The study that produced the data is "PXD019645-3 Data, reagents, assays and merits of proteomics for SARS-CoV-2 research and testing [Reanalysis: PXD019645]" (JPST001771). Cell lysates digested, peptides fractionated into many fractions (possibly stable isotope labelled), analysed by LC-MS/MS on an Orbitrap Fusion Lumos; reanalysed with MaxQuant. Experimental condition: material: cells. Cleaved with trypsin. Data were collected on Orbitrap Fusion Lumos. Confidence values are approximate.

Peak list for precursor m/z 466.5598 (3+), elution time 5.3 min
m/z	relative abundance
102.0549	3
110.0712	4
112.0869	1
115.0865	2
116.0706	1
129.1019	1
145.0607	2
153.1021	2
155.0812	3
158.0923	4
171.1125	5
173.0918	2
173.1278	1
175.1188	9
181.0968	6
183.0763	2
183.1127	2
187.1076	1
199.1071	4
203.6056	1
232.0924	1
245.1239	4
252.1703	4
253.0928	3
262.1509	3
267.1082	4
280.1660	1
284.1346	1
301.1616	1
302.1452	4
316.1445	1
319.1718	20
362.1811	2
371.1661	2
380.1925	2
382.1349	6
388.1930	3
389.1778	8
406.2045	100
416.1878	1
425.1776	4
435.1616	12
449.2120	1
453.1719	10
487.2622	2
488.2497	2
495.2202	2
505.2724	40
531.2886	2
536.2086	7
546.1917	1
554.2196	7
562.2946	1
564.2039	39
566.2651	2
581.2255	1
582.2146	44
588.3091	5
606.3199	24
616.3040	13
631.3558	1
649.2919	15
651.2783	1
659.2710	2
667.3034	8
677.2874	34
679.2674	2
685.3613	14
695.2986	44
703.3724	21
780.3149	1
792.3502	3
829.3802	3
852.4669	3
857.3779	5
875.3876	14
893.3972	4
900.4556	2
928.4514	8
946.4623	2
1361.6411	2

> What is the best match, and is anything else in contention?
EADHEIPTVSGSR (99%)

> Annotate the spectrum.
y1 (175.12), y2 (262.15), y3 (319.17), y4 (406.20), y4(2+) (203.61), y5 (505.27), y6 (606.32), y7 (703.37), b4 (453.17), b5 (582.21), b6 (695.30), b7 (792.35), b8 (893.40), y1-NH3 (158.09), y2-NH3 (245.12), y3-H2O (301.16), y3-NH3 (302.15), y4-H2O (388.19), y4-NH3 (389.18), y5-H2O (487.26), y5-NH3 (488.25), y6-H2O (588.31), y7-H2O (685.36), b2-H2O (183.08), b4-H2O (435.16), b5-H2O (564.20), b6-H2O (677.29), b8-H2O (875.39), a1 (102.05), a2 (173.09), a4 (425.18), a5 (554.22), a6 (667.30), int. SG (145.06), int. PT-CO (171.11), int. PT-H2O (181.10), int. VS (187.11), int. PT (199.11), int. SGS (232.09), int. DH (253.09), int. HE (267.11), int. HEI-H2O (362.18), int. HEI (380.19), int. DHE (382.13), int. DHEI (495.22), imm(H) (110.07), imm(R-NH3) (112.09)

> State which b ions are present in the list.
b4, b5, b6, b7 and b8.